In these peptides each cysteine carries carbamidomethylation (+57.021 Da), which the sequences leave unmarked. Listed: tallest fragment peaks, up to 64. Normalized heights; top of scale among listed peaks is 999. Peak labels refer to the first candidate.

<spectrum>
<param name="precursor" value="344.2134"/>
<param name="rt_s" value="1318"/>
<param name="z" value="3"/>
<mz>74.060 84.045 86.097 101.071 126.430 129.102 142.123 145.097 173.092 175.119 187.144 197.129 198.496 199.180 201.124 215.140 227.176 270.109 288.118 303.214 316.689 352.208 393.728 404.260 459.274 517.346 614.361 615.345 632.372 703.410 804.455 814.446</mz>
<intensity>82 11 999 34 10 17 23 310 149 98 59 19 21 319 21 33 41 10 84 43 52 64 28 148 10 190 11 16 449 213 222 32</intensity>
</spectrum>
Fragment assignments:
  175.119 y1 +R
  303.214 y2 +K
  404.260 y3 +T
  517.346 y4 +L
  632.372 y5 +D
  316.689 y5(2+)
  703.410 y6 +A
  352.208 y6(2+)
  804.455 y7 +T
  459.274 y8(2+) +I
  227.176 b2 +LI
  614.361 y5-18
  615.345 y5-17
  393.728 y7-18(2+)
  199.180 a2
  145.097 internal TA-28
  173.092 internal TA
  187.144 internal IT-28
  197.129 internal IT-18
  215.140 internal IT
  270.109 internal TAD-18
  288.118 internal TAD
  74.060 immonium T
  86.097 immonium L/I
Match: LITADLTKR, high
Mods: none
Formula: C45H83N13O14
Monoisotopic mass: 1029.6182 Da
Precursor error: +0.1 ppm
Share of listed intensity explained: 96%
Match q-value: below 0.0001
Protein match: cAMP-dependent protein kinase (SMACR_07080, A0A8S8ZHK5)
Location: 453-461
Species: Sordaria macrospora
Observed mass: 1029.618 Da
Order taken from the database: none

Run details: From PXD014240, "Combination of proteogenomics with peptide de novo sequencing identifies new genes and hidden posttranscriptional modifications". Species sampled: Sordaria macrospora. Sample details: strain: R19027 (wild type); genotype: wild type; genome: PRJNA391581; material: mycelium; time: 7 days; medium: BMM liquid medium; method: trypsin digestion, pH 8. The sample was digested using trypsin.